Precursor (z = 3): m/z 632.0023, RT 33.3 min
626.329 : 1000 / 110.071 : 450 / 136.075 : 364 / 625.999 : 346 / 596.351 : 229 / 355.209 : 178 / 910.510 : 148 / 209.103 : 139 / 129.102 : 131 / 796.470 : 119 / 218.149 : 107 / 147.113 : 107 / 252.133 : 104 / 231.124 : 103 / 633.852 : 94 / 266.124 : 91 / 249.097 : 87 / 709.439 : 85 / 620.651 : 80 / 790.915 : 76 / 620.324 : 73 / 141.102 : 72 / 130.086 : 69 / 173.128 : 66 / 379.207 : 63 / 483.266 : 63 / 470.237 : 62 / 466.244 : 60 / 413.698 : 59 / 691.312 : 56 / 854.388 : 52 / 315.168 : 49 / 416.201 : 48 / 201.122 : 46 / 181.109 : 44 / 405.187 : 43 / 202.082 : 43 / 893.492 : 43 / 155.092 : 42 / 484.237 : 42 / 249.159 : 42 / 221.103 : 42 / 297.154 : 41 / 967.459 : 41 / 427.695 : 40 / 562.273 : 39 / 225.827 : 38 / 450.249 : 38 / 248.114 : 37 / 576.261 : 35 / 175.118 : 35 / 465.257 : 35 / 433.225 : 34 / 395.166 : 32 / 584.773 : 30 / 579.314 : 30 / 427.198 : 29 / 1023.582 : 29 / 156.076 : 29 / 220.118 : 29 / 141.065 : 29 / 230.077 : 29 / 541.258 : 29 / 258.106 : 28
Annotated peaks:
147.11,y(1)
218.15,y(2)
355.21,y(3)
483.27,y(4)
596.35,y(5)
709.44,y(6)
796.47,y(7)
910.51,y(8)
1023.58,y(9)
790.92,y(13) 2+
129.10,y(1)-H2O
130.09,y(1)-NH3
201.12,y(2)-NH3
465.26,y(4)-H2O
466.24,y(4)-NH3
893.49,y(8)-NH3
297.15,b(2)-NH3
433.23,b(3)-H2O
562.27,b(4)-NH3
691.31,b(5)-NH3
854.39,b(6)-NH3
427.20,b(6)-H2O 2+
427.70,b(6)-NH3 2+
967.46,b(7)-NH3
484.24,b(7)-NH3 2+
541.26,b(8)-NH3 2+
584.77,b(9)-NH3 2+
626.00,precursor-H2O 3+
626.33,precursor-NH3 3+
181.11,int HA-CO
202.08,int NS
209.10,int HA
258.11,int QE
266.12,int HQ
315.17,int LNS
379.21,int LQH
395.17,int HQE
110.07,imm(H)
136.08,imm(Y)
Call: QK[Carbamidomethyl]HQEYLNSILQHAK
Certainty: favoured
Alternative assignments: n/a
Neutral mass: 1892.985 Da

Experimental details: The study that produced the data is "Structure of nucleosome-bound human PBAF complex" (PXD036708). The biological material was derived from Homo sapiens. Sample details: strain: Expi293F; material: purified recombinant PBAF complex bound to acetylated nucleosome; treatment: DSS cross-linking with ADP-BeF3. Proteins were subjected to digestion with trypsin. How were the spectra acquired? On Q Exactive, using HCD.